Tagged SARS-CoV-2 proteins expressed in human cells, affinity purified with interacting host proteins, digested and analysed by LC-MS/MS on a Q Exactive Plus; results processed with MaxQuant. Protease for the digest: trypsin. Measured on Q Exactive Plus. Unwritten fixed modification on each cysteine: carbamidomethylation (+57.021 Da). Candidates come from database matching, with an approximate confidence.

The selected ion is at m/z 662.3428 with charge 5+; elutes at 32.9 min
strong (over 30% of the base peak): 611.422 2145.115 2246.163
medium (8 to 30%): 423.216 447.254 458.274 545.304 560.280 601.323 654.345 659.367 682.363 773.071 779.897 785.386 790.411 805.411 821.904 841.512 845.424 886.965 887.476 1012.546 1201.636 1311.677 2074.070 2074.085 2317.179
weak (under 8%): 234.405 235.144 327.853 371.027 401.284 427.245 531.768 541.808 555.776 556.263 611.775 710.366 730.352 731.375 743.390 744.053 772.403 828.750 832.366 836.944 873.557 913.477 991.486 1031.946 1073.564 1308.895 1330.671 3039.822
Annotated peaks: 458.274 -> y4, 545.304 -> y5 +S, 682.363 -> y6 +H, 845.424 -> y7 +Y, 423.216 -> y7²⁺, 710.366 -> y13²⁺, 836.944 -> y15²⁺ +RP, 2074.085 -> y19, 2145.115 -> y20 +A, 2246.163 -> y21 +T, 2317.179 -> y22 +A, 773.071 -> y22³⁺, 659.367 -> b6, 790.411 -> b7 +M, 991.486 -> b9 +SN, 531.768 -> b10²⁺ +A, 772.403 -> b7-H2O
First choice: KLNTTTMSNATANSSIRPIFGGTVYHSPVSR
Certainty: 90%
Competing matches: none
Precursor mass error: -0.1 ppm | Share of listed intensity explained: 43% | Bond coverage: 12 of 30 | Order taken from the database: K1-T6, S8-N9, N13-I16, R17-P18, I19-V24, P28-R31